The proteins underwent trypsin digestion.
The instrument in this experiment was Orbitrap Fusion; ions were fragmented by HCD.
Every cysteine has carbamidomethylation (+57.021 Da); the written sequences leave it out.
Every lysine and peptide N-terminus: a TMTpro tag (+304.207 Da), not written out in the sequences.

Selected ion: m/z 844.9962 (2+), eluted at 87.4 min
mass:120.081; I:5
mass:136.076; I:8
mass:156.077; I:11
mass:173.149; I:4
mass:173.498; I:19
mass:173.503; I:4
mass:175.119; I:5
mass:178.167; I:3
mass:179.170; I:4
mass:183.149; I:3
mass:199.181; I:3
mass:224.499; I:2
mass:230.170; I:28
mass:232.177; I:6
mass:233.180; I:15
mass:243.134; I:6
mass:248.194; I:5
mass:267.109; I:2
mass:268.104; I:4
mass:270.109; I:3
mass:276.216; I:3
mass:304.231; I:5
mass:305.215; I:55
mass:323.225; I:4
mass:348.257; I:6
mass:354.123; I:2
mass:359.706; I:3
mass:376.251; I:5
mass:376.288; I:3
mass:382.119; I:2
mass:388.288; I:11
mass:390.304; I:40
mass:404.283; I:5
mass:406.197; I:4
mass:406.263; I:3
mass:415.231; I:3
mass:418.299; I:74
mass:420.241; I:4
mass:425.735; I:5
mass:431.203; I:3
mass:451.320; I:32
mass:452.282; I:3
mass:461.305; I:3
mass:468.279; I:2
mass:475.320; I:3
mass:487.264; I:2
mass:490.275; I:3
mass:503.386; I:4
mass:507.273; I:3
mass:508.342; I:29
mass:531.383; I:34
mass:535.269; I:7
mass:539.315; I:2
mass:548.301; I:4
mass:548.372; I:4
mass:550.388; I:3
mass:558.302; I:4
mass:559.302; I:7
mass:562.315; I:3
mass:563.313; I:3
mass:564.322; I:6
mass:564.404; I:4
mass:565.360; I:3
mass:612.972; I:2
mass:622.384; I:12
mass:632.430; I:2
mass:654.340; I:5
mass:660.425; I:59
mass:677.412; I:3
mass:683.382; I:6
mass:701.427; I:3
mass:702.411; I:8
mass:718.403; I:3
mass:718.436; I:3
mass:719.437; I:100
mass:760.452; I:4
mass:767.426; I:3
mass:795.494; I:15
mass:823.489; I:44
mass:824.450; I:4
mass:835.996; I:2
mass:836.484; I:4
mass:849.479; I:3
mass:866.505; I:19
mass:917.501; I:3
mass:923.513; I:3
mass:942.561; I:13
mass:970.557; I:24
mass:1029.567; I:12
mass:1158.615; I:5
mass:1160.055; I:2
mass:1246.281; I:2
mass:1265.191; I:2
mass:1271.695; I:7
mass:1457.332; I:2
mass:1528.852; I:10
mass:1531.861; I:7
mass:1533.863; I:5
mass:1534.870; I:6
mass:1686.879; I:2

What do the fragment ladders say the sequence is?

The precursor ion at m/z 844.9962 carries charge 2+, so its neutral mass is 1687.978 Da.

y series | from C-terminus | start H2O + H+ (19.018):
y1 451.320: +432.302 = K(+304.21)
y2 508.342: +57.022 = G
y3 622.384: +114.042 = N
y4 719.437: +97.053 = P
y5 866.505: +147.068 = F
y6 1029.567: +163.062 = Y
y7 1158.615: +129.048 = E
y8 1271.695: +113.080 = L/I
Interval from the last y ion to the full peptide (MH+): 417.29 = L/I with the terminal +304.21

In the b series, reading runs from the N-terminus and begins at a proton (1.007):
b1 418.299: +417.292 = L/I with the terminal +304.21
b2 531.383: +113.084 = L/I
b3 660.425: +129.042 = E
b4 823.489: +163.064 = Y
b5 970.557: +147.068 = F

The match is the peptide ILEYFPNGK. Its calculated mass is 1687.979 Da. The steps do not tell L from I, so the letters chosen there are not shown by the ladders.

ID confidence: 99%
Assignments: 120.08 = immonium F | 136.08 = immonium Y | 243.13 = int. LE | 305.22 = cleaved tag | 390.30 = a1 | 406.20 = int. LEY | 418.30 = b1 | 451.32 = y1 | 503.39 = a2 | 508.34 = y2 | 531.38 = b2 | 622.38 = y3 | 632.43 = a3 | 660.43 = b3 | 701.43 = y4-H2O | 702.41 = y4-NH3 | 719.44 = y4 | 795.49 = a4 | 823.49 = b4 | 836.00 = p-H2O++ | 836.48 = p-NH3++ | 849.48 = y5-NH3 | 866.51 = y5 | 942.56 = a5 | 970.56 = b5 | 1029.57 = y6 | 1158.62 = y7 | 1271.70 = y8